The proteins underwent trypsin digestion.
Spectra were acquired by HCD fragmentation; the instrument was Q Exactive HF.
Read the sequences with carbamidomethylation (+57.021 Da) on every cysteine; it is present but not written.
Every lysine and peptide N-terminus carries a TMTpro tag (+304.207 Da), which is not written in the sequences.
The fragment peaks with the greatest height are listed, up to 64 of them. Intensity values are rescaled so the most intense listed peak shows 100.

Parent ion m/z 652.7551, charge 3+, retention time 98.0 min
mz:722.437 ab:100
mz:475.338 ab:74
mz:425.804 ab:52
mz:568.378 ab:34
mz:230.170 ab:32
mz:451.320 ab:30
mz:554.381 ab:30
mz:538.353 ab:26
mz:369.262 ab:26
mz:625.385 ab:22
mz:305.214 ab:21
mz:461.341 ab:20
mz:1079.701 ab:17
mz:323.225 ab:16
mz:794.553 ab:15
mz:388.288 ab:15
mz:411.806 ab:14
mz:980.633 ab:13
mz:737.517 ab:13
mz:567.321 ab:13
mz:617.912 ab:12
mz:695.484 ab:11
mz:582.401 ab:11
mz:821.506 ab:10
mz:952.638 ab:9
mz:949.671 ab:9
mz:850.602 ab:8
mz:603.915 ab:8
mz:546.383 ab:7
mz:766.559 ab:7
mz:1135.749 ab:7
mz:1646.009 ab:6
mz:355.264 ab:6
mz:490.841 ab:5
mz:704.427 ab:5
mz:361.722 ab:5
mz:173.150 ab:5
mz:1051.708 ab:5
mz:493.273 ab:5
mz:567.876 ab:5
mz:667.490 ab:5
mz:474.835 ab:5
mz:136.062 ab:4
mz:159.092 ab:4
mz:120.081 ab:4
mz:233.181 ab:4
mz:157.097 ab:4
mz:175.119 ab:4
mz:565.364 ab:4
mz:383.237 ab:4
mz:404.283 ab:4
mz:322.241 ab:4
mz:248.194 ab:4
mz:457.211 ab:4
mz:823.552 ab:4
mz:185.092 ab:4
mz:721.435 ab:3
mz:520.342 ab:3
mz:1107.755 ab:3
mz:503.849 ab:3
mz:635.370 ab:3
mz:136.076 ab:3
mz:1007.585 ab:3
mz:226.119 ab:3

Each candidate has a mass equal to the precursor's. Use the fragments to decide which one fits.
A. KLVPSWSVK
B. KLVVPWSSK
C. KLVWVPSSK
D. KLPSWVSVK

Answer: C, KLVWVPSSK. Matched b and y ions per candidate: 8 for A, 10 for B, 16 for C and 5 for D.

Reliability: firm, 99%
Fragment ions: {"y1": 451.320, "y2": 538.353, "y3": 625.385, "y4": 722.437, "y4^2": 361.722, "y5": 821.506, "y6": 1007.585, "b1": 737.517, "b1^2": 369.262, "b2": 850.602, "b2^2": 425.804, "b3": 949.671, "b3^2": 475.338, "b4": 1135.749, "b4^2": 568.378, "b5^2": 617.912, "y2-H2O": 520.342, "y4-H2O": 704.427, "a4": 1107.755, "int(PS-CO)": 157.097, "int(PS)": 185.092, "imm(W)": 159.092, "cleaved tag": 305.214}